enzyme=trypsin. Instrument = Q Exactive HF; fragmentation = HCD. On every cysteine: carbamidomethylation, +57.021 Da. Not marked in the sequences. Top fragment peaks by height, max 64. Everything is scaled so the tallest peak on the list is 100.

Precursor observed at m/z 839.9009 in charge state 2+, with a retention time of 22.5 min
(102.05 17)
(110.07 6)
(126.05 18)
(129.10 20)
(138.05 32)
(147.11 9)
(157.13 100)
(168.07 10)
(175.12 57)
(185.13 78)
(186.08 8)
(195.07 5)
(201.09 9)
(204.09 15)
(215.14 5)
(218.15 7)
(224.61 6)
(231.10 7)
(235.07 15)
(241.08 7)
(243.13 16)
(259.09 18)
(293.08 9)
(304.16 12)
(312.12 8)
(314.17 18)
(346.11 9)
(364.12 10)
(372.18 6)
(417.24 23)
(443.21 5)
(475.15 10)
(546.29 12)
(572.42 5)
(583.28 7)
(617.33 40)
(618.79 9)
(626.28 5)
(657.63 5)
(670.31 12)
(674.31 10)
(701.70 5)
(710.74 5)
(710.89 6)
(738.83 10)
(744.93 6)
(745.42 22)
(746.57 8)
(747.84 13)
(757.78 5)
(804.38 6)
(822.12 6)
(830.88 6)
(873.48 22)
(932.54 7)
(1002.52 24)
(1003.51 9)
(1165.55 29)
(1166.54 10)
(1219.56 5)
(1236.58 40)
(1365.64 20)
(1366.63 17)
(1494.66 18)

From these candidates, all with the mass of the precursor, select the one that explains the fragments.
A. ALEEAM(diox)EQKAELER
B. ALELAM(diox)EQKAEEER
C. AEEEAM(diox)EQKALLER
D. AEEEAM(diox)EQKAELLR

A, i.e. ALEEAM(diox)EQKAELER.

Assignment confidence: 90%
Peak annotations:
imm(E)	102.05
a2	157.13
y1	175.12
b2	185.13
internal EA	201.09
internal LE-CO	215.14
internal EE-CO	231.10
internal AM(diox)	235.07
internal EE-H2O	241.08
internal LE	243.13
internal EE	259.09
internal M(diox)E	293.08
y2	304.16
b3	314.17
internal EAM(diox)-H2O	346.11
internal EAM(diox)	364.12
internal LEE	372.18
y3	417.24
b4	443.21
y4	546.29
y9^2+	583.28
y5	617.33
y10^2+	618.79
y11-H2O^2+	674.31
y12-H2O^2+	738.83
y6	745.42
y12^2+	747.84
y13^2+	804.38
parent-H2O^2+	830.88
y7	873.48
y8	1002.52
y9	1165.55
y10-NH3	1219.56
y10	1236.58
y11	1365.64
y12	1494.66